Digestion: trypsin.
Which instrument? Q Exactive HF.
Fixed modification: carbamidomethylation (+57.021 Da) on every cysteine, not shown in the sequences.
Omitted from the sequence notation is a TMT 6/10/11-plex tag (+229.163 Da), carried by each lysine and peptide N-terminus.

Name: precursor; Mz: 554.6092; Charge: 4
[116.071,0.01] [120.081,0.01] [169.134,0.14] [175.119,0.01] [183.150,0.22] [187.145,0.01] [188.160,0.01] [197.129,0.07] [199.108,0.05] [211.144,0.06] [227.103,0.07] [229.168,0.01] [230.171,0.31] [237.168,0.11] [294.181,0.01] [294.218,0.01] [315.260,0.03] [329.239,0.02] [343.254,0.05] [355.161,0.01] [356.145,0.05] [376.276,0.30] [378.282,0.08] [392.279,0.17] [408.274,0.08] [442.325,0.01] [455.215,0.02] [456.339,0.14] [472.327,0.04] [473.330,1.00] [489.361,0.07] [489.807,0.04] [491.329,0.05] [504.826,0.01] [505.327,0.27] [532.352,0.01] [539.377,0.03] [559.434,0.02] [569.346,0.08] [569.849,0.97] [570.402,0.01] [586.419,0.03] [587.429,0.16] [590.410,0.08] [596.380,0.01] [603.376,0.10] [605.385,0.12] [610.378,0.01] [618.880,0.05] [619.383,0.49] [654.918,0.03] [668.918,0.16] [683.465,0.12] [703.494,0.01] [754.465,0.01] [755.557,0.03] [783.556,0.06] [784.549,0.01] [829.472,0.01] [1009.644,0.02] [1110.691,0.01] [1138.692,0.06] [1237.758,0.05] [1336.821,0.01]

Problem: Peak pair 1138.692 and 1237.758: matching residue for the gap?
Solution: Here the gap is 99.066, a match for valine (V) with its residue mass of 99.068.

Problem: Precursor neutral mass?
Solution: It comes to 2214.408 Da, via (m/z − 1.00728) × 4.

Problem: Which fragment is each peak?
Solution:
* 376.28 = y1+ +K
* 473.33 = y2+ +P
* 237.17 = y2++
* 586.42 = y3+ +I
* 683.47 = y4+ +P
* 587.43 = b1+ +K
* 294.22 = b1++
* 783.56 = b3+ +PV
* 392.28 = b3++
* 1009.64 = b5+ +PE
* 505.33 = b5++
* 1138.69 = b6+ +E
* 569.85 = b6++
* 1237.76 = b7+ +V
* 619.38 = b7++
* 1336.82 = b8+ +V
* 668.92 = b8++
* 610.38 = b7-H2O++
* 559.43 = a1+
* 755.56 = a3+
* 1110.69 = a6+
* 169.13 = internal PV-CO
* 183.15 = internal PI-CO
* 197.13 = internal PV
* 199.11 = internal PE-CO
* 211.14 = internal PI
* 227.10 = internal PE
* 294.18 = internal PVP
* 356.15 = internal PEE
* 455.22 = internal VPEE
* 230.17 = whole tag

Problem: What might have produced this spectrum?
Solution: KPVPEEVVPVPIPK
Assignment confidence: confident, 99%

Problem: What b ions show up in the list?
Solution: b1, b3, b5, b6, b7 and b8.

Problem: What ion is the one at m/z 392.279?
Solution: The peak at m/z 392.279 is the ion b3++, which here means the first 3 residues (KPV), charge 2+.

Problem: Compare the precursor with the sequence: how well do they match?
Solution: The calculated value is m/z 554.6063, and the resulting error is +5.3 ppm.

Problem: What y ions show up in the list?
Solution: y1, y2, y3 and y4.